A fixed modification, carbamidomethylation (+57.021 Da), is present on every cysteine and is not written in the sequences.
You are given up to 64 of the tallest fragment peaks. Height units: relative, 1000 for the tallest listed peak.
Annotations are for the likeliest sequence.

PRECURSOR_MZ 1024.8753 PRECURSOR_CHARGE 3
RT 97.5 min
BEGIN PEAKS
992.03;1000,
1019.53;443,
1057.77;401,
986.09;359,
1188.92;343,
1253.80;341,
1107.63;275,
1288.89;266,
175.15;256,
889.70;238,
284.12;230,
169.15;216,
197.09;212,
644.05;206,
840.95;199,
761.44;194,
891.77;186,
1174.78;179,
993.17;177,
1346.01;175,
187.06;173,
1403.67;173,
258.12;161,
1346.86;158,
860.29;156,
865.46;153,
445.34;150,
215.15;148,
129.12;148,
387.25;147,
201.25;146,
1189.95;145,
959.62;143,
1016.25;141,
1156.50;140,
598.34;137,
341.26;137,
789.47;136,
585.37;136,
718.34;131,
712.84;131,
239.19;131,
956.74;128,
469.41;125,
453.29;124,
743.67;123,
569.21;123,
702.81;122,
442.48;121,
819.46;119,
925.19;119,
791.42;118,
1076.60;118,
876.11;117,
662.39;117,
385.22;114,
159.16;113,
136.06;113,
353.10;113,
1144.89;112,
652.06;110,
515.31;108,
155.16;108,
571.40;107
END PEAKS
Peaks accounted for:
175.15 → y1+ +R
387.25 → y3+ +VL
515.31 → y4+ +Q
258.12 → y4++
662.39 → y5+ +F
761.44 → y6+ +V
889.70 → y7+ +K
445.34 → y7++
1174.78 → y10+ +GLD
1057.77 → y19++
1188.92 → y21++ +YV
1288.89 → y23++ +AE
1346.01 → y24++ +N
1403.67 → y25++ +D
992.03 → y27+++ +PA
197.09 → b2+ +VP
860.29 → b8+
743.67 → b14++
986.09 → y27-H2O+++
169.15 → a2+
959.62 → b9+ or y26+++
136.06 → immonium Y
Assignment: VPADNAEYVGVRDVVGQEGLDKVFQVLR (prob. 99%)
Modified residues: none
Precursor error: +0.0 ppm
Matched intensity: 45%
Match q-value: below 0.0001
Protein: RNA polymerase-binding transcription factor CarD (carD, A0R561)
Protein positions: 48-75
Measured neutral mass: 3071.604 Da
Stretches of unproven order: A6-E7, G10-V14, V15-E18, G19-D21, V26-L27

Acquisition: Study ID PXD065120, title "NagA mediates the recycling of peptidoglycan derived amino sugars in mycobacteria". The sample was taken from Mycolicibacterium smegmatis. Digestion enzyme: trypsin. The mass spectrometer was Orbitrap Fusion. Fragments were measured at unit resolution, so match them within 0.5 m/z.